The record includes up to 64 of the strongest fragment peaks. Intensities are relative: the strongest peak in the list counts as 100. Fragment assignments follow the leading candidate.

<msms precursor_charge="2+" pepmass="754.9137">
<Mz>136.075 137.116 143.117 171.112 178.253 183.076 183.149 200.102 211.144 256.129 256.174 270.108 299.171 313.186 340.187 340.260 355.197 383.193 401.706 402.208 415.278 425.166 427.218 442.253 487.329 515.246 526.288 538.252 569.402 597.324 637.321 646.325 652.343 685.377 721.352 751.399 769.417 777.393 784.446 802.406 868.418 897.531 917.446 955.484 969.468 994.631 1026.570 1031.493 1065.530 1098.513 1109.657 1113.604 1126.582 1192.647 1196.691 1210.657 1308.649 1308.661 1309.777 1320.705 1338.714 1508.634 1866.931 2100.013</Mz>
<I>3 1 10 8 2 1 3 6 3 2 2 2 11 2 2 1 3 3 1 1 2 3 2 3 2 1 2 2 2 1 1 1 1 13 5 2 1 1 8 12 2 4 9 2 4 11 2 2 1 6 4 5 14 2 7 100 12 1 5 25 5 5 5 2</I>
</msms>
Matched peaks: 256.17: y2 +TK[Label:13C(6)15N(2)], 442.25: y3 +W, 685.38: y6 +GSV, 784.45: y7 +V, 897.53: y8 +L, 1026.57: y9 +E, 1113.60: y10 +S, 1210.66: y11 +P, 1338.71: y12 +Q, 171.11: b2 +AV, 299.17: b3 +Q, 137.12: y1-H2O, 1192.65: y11-H2O, 597.32: y11-NH3++, 1320.71: y12-H2O, 143.12: a2, 427.22: internal-PSEL, 526.29: internal-PSELV
Rank 1: AVQPSELVGSVWTK[Label:13C(6)15N(2)], confident
Mods: a heavy SILAC label on K14
Monoisotopic mass: 1507.8126 Da
Mass error: +0.2 ppm
Source protein: Son of sevenless homolog 1 (SOS1, Q07889)
Protein positions: 798-811
Taxon: Homo sapiens
Observed mass: 1507.813 Da

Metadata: The sample is from Homo sapiens. Experimental condition: strain: Jurkat T cells with heavy-labelled Raji B cells; material: PD-1-OST affinity-purified complexes from cell lysate; extract: Strep-Tactin affinity purification. The protease used was trypsin. Analysis was carried out on Orbitrap Fusion Lumos. These are deconvoluted peaks, so an ion of higher charge, the precursor included, can appear at its 1+ m/z.